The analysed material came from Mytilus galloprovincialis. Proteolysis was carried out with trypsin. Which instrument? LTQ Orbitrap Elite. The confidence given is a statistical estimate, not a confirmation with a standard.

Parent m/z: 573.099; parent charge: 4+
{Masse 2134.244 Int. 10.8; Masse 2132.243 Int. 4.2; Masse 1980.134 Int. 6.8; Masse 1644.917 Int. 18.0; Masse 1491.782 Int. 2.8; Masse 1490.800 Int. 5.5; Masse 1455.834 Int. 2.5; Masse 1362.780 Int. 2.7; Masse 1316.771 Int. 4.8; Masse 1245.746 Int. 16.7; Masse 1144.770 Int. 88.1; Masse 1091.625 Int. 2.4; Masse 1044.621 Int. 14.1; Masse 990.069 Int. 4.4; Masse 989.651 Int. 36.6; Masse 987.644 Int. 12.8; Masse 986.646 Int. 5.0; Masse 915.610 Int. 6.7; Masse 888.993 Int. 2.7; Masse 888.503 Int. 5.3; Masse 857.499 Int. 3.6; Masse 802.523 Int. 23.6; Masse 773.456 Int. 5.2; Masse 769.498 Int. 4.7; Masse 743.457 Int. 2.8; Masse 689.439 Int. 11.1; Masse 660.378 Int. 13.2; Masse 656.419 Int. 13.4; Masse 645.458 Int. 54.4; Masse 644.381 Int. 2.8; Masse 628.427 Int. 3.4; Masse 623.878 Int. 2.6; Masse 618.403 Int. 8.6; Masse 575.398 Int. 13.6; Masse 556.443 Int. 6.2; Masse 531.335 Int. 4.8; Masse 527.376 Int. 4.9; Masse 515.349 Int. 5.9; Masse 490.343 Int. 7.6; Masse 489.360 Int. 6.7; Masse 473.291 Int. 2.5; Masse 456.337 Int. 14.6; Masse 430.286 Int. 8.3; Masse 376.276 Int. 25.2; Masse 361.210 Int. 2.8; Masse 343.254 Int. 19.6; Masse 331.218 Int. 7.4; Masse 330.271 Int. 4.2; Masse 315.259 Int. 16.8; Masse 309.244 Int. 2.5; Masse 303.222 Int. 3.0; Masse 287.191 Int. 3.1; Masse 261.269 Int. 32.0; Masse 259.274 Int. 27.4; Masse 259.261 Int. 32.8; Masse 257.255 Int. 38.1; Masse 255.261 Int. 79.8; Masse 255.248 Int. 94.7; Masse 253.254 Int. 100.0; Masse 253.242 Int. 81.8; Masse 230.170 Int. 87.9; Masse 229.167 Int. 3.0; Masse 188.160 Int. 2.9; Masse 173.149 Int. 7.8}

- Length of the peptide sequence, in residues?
  Peptide length = 14 residues.

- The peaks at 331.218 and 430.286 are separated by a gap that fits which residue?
  Observed 99.068, residue mass 99.068, matched to valine (V).

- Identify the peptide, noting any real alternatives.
  [TMT6plex]-TVTEIK[TMT6plex]DAVNDLRK[TMT6plex] (confidence 99%)

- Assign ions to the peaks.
  376.276 -> y(1) +K[TMT6plex], 645.458 -> y(3) +LR, 1044.621 -> y(7), 331.218 -> b(1) +[TMT6plex]-T, 430.286 -> b(2) +V, 531.335 -> b(3) +T, 660.378 -> b(4) +E, 773.456 -> b(5) +I, 1245.746 -> b(7) +K[TMT6plex]D, 1316.771 -> b(8) +A, 1644.917 -> b(11) +VND, 515.349 -> y(2)-NH3, 628.427 -> y(3)-NH3, 743.457 -> y(4)-NH3, 857.499 -> y(5)-NH3, 303.222 -> a(1), 230.170 -> whole tag

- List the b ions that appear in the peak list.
  b1, b2, b3, b4, b5, b7, b8 and b11.